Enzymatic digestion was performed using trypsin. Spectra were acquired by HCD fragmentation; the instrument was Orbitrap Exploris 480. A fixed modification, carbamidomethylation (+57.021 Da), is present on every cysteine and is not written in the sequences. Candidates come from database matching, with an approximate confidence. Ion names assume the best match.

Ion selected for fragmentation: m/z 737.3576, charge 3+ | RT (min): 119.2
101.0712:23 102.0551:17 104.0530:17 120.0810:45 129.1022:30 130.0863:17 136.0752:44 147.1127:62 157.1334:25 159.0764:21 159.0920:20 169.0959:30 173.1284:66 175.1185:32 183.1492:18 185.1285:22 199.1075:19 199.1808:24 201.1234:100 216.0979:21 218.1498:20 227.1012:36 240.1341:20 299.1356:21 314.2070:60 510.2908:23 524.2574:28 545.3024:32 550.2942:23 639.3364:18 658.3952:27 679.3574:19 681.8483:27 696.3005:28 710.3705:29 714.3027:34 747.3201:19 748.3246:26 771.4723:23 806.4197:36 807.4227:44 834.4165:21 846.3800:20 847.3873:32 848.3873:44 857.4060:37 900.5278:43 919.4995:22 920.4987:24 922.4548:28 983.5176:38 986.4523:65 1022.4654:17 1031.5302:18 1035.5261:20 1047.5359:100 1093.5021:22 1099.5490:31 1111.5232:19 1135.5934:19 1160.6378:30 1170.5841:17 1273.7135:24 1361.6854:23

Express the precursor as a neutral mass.
(m/z − 1.00728) × 3 = 2209.051 Da.

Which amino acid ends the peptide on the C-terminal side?
Lysine [K].

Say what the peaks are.
102.0551 = E immonium, 104.0530 = M immonium, 129.1022 = y1-H2O, 130.0863 = y1-NH3, 136.0752 = Y immonium, 147.1127 = y1, 159.0764 = b2, 216.0979 = GSA internal, 240.1341 = APA internal, 299.1356 = b4-H2O, 510.2908 = y4, 639.3364 = y5, 696.3005 = b7-H2O, 710.3705 = y6, 714.3027 = b7, 857.4060 = y7, 922.4548 = y8-CH4SO, 986.4523 = y8, 1022.4654 = b11-H2O, 1093.5021 = b12-H2O, 1099.5490 = y9, 1170.5841 = y10

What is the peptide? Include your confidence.
  TGSAYYAPAASAIEM[Oxidation]AESYLK (90%)

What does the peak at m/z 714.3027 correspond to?
m/z 714.3027, ion b7, the first 7 residues (TGSAYYA), charge 1+.

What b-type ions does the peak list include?
b2 and b7.

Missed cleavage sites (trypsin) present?
Count: 0.

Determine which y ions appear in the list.
y1, y4, y5, y6, y7, y8, y9 and y10.